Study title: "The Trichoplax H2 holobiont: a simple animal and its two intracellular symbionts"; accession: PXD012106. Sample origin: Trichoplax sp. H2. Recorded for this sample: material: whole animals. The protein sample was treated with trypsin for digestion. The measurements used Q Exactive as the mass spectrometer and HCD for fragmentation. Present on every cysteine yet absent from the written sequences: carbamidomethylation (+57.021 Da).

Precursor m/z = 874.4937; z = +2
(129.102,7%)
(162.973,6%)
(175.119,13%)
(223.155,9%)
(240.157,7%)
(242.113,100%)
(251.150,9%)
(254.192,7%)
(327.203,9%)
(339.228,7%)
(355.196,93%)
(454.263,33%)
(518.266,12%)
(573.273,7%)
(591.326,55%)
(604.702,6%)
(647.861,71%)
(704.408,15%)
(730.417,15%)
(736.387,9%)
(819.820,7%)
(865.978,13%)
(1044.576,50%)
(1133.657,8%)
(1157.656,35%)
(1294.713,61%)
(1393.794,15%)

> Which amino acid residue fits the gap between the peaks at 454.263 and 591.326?
It works out to 137.063, which fits histidine (H) (residue mass 137.059).

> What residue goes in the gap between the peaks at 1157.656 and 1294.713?
That is a gap of 137.057, so it matches histidine (H) (residue mass 137.059).

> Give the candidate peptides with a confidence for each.
(ac)-AQLVHINSILVTGANR
Confidence: near certain, 99%

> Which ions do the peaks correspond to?
175.119 [y1], 223.155 [internal-HI-CO], 242.113 [b2], 251.150 [internal-HI], 327.203 [a3], 355.196 [b3], 454.263 [b4], 518.266 [y5], 591.326 [b5], 647.861 [y12++], 704.408 [b6], 730.417 [y7], 865.978 [p-NH3++], 1044.576 [y10], 1157.656 [y11], 1294.713 [y12], 1393.794 [y13]

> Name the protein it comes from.
C-factor (TRIADDRAFT_64296, B3S8T9, Trichoplax adhaerens), residues 2 to 17 (shared; other genes: 1).

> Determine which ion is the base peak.
For m/z 242.113, the assignment is b2: the first 2 residues (AQ), charge 1+.